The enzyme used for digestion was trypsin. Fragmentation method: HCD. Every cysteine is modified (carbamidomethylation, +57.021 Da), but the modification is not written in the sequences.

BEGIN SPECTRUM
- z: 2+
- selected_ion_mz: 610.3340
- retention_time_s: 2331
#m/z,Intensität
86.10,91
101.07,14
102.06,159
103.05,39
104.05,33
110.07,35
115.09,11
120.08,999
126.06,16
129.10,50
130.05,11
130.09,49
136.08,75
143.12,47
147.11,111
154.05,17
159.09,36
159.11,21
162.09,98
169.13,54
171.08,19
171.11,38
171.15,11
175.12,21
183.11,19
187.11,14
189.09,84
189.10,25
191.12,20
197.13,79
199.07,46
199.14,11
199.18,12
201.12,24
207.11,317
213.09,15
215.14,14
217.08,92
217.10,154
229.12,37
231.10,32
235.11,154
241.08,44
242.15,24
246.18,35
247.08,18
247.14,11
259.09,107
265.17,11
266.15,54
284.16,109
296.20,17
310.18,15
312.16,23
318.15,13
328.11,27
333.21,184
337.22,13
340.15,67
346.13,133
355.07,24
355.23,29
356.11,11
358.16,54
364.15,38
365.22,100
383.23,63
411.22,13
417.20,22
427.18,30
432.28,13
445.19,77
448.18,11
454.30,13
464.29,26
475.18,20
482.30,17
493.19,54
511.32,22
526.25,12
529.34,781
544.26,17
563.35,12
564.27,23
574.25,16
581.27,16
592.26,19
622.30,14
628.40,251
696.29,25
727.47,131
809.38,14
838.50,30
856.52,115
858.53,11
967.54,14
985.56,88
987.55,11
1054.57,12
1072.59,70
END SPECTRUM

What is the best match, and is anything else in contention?
FSEEVVPVSVK
Match probability: 99%

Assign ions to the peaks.
147.11 [y(1)]; 246.18 [y(2)]; 333.21 [y(3)]; 432.28 [y(4)]; 529.34 [y(5)]; 265.17 [y(5)²⁺]; 628.40 [y(6)]; 727.47 [y(7)]; 856.52 [y(8)]; 985.56 [y(9)]; 1072.59 [y(10)]; 235.11 [b(2)]; 364.15 [b(3)]; 493.19 [b(4)]; 592.26 [b(5)]; 129.10 [y(1)-H2O]; 130.09 [y(1)-NH3]; 511.32 [y(5)-H2O]; 355.23 [y(7)-H2O²⁺]; 838.50 [y(8)-H2O]; 967.54 [y(9)-H2O]; 217.10 [b(2)-H2O]; 475.18 [b(4)-H2O]; 574.25 [b(5)-H2O]; 207.11 [a(2)]; 564.27 [a(5)]; 159.11 [int. VS-CO]; 169.13 [int. VP-CO]; 171.15 [int. VV-CO]; 187.11 [int. VS]; 189.09 [int. SE-CO]; 197.13 [int. VP]; 199.07 [int. SE-H2O]; 199.14 [int. VV]; 201.12 [int. EV-CO]; 217.08 [int. SE]; 229.12 [int. EV]; 231.10 [int. EE-CO]; 241.08 [int. EE-H2O]; 259.09 [int. EE]; 266.15 [int. PVS-H2O]; 284.16 [int. PVS]; 296.20 [int. VVP]; 340.15 [int. EEV-H2O]; 358.16 [int. EEV]; 383.23 [int. VPVS]; 445.19 [int. SEEV]; 102.06 [immonium E]; 120.08 [immonium F]

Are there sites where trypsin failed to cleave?
No site was missed.

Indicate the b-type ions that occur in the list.
b2, b3, b4 and b5.

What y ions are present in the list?
y1, y2, y3, y4, y5, y6, y7, y8, y9 and y10.